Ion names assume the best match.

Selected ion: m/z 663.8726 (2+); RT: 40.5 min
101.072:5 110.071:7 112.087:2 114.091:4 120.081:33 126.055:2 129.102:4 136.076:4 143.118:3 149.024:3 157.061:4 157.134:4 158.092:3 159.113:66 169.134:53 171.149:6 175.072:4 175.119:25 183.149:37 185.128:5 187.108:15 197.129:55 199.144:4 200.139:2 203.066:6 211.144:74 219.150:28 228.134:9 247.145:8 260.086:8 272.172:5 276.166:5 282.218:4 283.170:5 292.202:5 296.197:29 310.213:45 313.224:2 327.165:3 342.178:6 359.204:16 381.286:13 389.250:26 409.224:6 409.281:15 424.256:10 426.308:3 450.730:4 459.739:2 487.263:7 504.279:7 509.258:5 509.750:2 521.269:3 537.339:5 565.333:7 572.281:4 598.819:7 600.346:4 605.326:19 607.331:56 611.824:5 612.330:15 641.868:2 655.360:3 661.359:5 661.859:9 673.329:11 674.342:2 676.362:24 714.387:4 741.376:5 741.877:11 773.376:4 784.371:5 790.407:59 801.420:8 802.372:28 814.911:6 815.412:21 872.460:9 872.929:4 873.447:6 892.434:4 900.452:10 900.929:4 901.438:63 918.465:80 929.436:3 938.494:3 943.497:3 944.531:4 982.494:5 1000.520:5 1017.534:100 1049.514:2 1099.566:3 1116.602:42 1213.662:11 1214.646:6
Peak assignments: y1 175.12; y2 276.17; y3 389.25; y4 504.28; y5 605.33; y6 676.36; y7 790.41; y8 918.47; y8^2 459.74; y9 1017.53; y10 1116.60; y11 1213.66; y11^2 607.33; b2 211.14; b3 310.21; b4 409.28; b5 537.34; b9 938.49; y1-17 158.09; y7-17 773.38; y8-18 900.45; y8-17 901.44; y8-18^2 450.73; y10-17 1099.57; y11-17^2 598.82; b3-18 292.20; a2 183.15; a3 282.22; a4 381.29; precursor-17^2 655.36; int PV-28 169.13; int VV-28 171.15; int PV 197.13; int VV 199.14; int VQ-28 200.14; int VQ 228.13; int PVV 296.20; int VQN 342.18; int PVVQ 424.26; imm Q 101.07; imm R-17 112.09
Peptide: LPVVQNATDLTR
Est. probability: 99%
Other candidates: n/a
Modified residues: none
Mass error: +0.3 ppm
Cleavages seen: 11 of 11
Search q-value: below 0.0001
From protein: Peptidyl-prolyl cis-trans isomerase (ppiC, Q0RLT1)
Protein positions: 65-76
Order not shown by the fragments: none
Likely interfering peptide: SDGLFQHM[+15.9949]LAASNLQPSR, 3+, precursor 663.32. Ions: b2 203.07; b3 260.09; y3 359.20; y4 487.26; y5 600.35; y6 714.39; y7 801.42; y8 872.46; y9 943.50

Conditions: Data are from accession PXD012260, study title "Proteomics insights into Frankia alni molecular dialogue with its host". The sample was sourced from Frankia alni ACN14a. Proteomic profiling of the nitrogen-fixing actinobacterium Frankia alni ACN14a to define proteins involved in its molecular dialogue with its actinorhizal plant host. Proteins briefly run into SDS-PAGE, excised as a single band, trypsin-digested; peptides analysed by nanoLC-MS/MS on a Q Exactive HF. Recorded for this sample: strain: ACN14a. Peptides were generated by digestion with trypsin.